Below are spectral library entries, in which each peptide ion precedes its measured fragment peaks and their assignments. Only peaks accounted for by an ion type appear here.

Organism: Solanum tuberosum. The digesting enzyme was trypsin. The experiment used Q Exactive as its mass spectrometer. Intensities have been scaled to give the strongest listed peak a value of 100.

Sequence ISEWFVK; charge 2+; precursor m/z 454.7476
102.056 23 imm. E
120.082 64 imm. F
129.101 63 y1-H2O
147.114 48 y1
159.092 79 imm. W
173.128 45 a2
201.124 32 b2
246.181 44 y2
298.117 8 int. EW-H2O
306.161 20 int. WF-CO
312.157 4 b3-H2O
316.129 22 int. EW
334.155 26 int. WF
385.154 9 int. SEW-H2O
393.250 41 y3
403.163 85 int. SEW
463.197 13 int. EWF
550.230 37 int. SEWF
579.329 38 y4
690.360 6 y5-H2O
708.370 23 y5
777.391 6 y6-H2O
795.403 100 y6
Probability correct: 0.99